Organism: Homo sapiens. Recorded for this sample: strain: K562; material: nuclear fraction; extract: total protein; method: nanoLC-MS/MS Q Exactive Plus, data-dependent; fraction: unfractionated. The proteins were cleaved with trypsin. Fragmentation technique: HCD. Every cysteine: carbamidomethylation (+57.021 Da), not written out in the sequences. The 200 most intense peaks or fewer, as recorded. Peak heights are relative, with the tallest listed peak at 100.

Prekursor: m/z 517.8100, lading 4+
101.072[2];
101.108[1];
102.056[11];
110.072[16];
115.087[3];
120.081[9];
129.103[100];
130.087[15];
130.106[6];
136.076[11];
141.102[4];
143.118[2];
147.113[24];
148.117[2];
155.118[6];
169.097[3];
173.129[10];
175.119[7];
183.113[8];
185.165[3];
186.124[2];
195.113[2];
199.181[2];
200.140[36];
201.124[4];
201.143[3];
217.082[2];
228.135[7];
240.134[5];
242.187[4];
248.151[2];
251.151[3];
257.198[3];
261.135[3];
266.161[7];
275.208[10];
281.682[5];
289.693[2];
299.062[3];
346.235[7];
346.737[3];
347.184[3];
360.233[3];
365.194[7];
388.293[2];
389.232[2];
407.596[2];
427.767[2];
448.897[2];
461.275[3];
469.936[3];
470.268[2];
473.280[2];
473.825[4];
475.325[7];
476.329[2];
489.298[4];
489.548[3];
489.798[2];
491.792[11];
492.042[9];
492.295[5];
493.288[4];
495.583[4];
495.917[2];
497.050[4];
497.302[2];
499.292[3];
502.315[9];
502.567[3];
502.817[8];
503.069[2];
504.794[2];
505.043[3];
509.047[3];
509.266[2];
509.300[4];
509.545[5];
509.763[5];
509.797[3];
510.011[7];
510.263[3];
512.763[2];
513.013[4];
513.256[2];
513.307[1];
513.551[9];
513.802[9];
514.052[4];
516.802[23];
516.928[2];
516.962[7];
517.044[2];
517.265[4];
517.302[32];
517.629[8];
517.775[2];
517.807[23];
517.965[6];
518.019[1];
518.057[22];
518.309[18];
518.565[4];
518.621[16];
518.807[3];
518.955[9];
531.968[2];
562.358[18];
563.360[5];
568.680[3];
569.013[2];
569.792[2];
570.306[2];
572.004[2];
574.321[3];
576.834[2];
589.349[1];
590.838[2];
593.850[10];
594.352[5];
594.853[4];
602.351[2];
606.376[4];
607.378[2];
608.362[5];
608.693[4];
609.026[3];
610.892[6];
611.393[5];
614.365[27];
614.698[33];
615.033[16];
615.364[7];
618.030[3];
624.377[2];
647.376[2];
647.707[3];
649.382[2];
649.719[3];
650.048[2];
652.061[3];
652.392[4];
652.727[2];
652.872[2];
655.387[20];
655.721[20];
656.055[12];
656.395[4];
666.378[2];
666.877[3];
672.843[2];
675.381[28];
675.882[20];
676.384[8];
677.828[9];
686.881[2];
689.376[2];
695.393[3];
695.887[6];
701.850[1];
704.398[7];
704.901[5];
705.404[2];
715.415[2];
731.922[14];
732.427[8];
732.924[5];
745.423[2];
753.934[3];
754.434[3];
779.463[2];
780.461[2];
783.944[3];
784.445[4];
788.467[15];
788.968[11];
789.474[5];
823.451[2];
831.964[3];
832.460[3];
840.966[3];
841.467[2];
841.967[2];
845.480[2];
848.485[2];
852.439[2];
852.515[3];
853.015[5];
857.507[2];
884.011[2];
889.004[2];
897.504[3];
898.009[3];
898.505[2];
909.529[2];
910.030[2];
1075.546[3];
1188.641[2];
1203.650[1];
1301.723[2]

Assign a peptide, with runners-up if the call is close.
NLHKLLYNRPGTVSSLKK
Reliability: high

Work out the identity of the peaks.
147.113	y1+
275.208	y2+
388.293	y3+
475.325	y4+
562.358	y5+
281.682	y5++
593.850	y11++
675.381	y12++
731.922	y13++
788.467	y14++
852.515	y15++
568.680	y15+++
614.365	y16+++
652.061	y17+++
489.298	y17++++
228.135	b2+
365.194	b3+
493.288	b4+
606.376	b5+
360.233	b6++
576.834	b9++
704.398	b12++
469.936	b12+++
753.934	b13++
531.968	b14+++
840.966	b15++
897.504	b16++
129.103	y1-H2O+
130.087	y1-NH3+
257.198	y2-H2O+
666.378	y12-H2O++
779.463	y14-H2O++
347.184	b3-H2O+
589.349	b5-NH3+
695.393	b12-H2O++
695.887	b12-NH3++
745.423	b13-NH3++
831.964	b15-H2O++
200.140	a2+
513.307	precursor-H2O++++
513.551	precursor-NH3++++
517.807	precursor++++
173.129	int. TV-CO
183.113	int. TV-H2O
201.124	int. TV
242.187	int. KL
251.151	int. LH
266.161	int. HK
101.108	imm K
110.072	imm H
136.076	imm Y
130.106	y1-H2O+ isotope
148.117	y1+ isotope
201.143	a2+ isotope
470.268	b12+++ isotope
476.329	y4+ isotope
489.548	y17++++ isotope
489.798	y17++++ 2nd isotope
513.802	precursor-NH3++++ isotope
514.052	precursor-NH3++++ 2nd isotope
518.057	precursor++++ isotope
518.309	precursor++++ 2nd isotope
563.360	y5+ isotope
569.013	y15+++ isotope
594.352	y11++ isotope
594.853	y11++ 2nd isotope
607.378	b5+ isotope
614.698	y16+++ isotope
615.033	y16+++ 2nd isotope
615.364	y16+++ 3rd isotope
652.392	y17+++ isotope
652.727	y17+++ 2nd isotope
666.877	y12-H2O++ isotope
675.882	y12++ isotope
676.384	y12++ 2nd isotope
704.901	b12++ isotope
705.404	b12++ 2nd isotope
732.427	y13++ isotope
732.924	y13++ 2nd isotope
754.434	b13++ isotope
788.968	y14++ isotope
789.474	y14++ 2nd isotope
832.460	b15-H2O++ isotope
841.467	b15++ isotope
841.967	b15++ 2nd isotope
853.015	y15++ isotope
898.009	b16++ isotope
898.505	b16++ 2nd isotope